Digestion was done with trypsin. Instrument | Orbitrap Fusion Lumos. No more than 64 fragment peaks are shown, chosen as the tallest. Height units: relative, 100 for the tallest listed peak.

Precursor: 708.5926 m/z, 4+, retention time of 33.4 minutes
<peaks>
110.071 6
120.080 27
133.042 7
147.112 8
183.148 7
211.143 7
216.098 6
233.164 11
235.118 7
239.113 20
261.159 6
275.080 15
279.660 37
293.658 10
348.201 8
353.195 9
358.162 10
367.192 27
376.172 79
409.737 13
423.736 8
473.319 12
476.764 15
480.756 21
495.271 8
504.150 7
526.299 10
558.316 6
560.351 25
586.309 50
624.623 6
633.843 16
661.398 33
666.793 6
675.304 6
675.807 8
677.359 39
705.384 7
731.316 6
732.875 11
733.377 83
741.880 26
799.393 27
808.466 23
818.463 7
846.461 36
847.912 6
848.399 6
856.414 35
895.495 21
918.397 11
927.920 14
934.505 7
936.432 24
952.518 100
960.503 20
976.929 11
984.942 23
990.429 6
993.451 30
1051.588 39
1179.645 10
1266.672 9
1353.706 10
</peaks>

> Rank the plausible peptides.
THHPIFINC[+57.0215]NDESSQVGSFTSGLRK
P(correct): 0.98

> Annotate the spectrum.
y1 147.112
y4 473.319
y5 560.351
y6 661.398
y7 808.466
y8 895.495
y9 952.518
y9++ 476.764
y10 1051.588
y10++ 526.299
y11 1179.645
y12 1266.672
y12++ 633.843
y13 1353.706
y13++ 677.359
y14++ 741.880
y15++ 799.393
y16++ 856.414
y17++ 936.432
y17+++ 624.623
y18++ 993.451
b2 239.113
b3 376.172
b5 586.309
b5++ 293.658
b6 733.377
b6++ 367.192
b7 846.461
b7++ 423.736
b8 960.503
b8++ 480.756
b11++ 675.304
y9-H2O 934.505
y14-H2O++ 732.875
y17-NH3++ 927.920
y18-NH3++ 984.942
b3-H2O 358.162
b11-NH3++ 666.793
b12-NH3++ 731.316
a5 558.316
a6 705.384
a7 818.463
int PI-CO 183.148
int PI 211.143
int SQ 216.098
int IF-CO 233.164
int HP 235.118
int IF 261.159
int NC[+57.0215] 275.080
int HPI 348.201
int HPIF 495.271
int NC[+57.0215]ND 504.150
imm(H) 110.071
imm(F) 120.080
imm(C(cam)) 133.042
b11++ 13C 675.807

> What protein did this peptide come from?
Peptidoglycan-binding protein LysM (CUB97_08885, A0A2M8MAT6), residues 244 to 268 (other genes whose proteins hold it: 8).

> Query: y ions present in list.
y1, y4, y5, y6, y7, y8, y9, y10, y11, y12, y13, y14, y15, y16, y17 and y18.

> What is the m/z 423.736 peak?
That peak, m/z 423.736, is b7++: the first 7 residues (THHPIFI), charge 2+.

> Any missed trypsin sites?
The chain stayed uncut after R24, which makes 1.